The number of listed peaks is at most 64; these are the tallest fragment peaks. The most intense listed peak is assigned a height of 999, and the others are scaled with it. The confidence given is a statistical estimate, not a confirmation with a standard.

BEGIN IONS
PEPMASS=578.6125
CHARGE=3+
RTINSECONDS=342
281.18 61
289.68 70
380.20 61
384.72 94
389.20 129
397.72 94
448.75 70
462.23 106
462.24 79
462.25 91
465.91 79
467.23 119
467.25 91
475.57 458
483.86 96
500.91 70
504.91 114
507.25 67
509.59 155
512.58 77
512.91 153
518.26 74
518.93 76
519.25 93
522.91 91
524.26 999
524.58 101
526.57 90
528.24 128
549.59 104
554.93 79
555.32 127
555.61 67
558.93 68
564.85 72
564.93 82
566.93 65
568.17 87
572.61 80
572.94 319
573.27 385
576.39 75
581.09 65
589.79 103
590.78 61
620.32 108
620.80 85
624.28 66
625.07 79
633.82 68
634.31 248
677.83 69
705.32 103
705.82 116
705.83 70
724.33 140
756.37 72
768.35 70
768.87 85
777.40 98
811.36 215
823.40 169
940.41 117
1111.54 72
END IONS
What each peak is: {"467.23": "y3 +REY", "724.33": "y5 +QE", "811.36": "y6 +S", "940.41": "y7 +E", "705.32": "y11++", "289.68": "b5++", "397.72": "b7++ +SE", "462.24": "b8++ +E", "634.31": "b11++ +SQE", "777.40": "b7-NH3", "389.20": "b7-NH3++", "572.61": "p-H2O+++", "572.94": "p-NH3+++", "573.27": "p-NH3+++ iso1", "705.82": "y11++ iso1"}
Call: APRPRSEESQEREY - 90%
Modifications: none; Calculated monoisotopic mass: 1732.8129 Da; Error: +1.6 ppm; Matched intensity: 29%; Bond coverage: 6 of 13; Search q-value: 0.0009; From protein: Secretogranin-1 (Chgb, P16014); Residues: 370-383; Organism: Mus musculus; Neutral mass: 1732.816 Da; Order taken from the database: A1-R3, P4-R5, S6-E7, Q10-E11, R12-Y14

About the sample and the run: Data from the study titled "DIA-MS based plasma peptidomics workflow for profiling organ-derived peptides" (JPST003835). Material from Mus musculus was analysed. Sample details: material: hippocampus; extract: endogenous peptide extract. Digestion: none; peptides measured without protease treatment. For these measurements the instrument was timsTOF HT.